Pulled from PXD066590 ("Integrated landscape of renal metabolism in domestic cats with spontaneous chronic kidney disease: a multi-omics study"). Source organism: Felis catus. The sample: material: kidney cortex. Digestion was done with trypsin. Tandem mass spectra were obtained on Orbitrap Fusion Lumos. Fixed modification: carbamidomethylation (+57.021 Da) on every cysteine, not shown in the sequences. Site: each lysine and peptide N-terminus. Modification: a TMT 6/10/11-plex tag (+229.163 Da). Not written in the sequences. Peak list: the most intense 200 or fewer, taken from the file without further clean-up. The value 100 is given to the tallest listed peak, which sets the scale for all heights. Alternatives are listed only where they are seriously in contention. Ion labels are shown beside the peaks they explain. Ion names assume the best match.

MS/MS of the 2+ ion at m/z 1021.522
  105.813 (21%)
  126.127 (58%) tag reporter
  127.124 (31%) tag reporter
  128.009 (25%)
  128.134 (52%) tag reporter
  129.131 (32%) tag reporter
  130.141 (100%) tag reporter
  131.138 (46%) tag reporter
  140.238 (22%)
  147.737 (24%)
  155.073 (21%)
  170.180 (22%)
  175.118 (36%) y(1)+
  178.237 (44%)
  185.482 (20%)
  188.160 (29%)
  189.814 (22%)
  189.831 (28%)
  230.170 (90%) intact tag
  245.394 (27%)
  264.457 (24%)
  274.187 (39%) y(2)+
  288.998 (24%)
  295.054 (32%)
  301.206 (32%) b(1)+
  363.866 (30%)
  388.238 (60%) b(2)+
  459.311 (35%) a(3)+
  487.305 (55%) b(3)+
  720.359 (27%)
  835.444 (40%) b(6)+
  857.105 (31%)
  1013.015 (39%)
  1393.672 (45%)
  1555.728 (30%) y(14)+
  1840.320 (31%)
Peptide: ASVYGQFVAGETAEEVR, 90%
Modifications: only the fixed ones
Formula: C87[13C]4H141N22[15N]O30
Calculated monoisotopic mass: 2041.0319 Da
Matched intensity: 56%
Bonds covered: 6 of 16
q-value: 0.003
From protein: Proline dehydrogenase (PRODH2, A0ABI7WY15)
Position in protein: 79-95
Species: Felis catus
Neutral mass: 2041.029 Da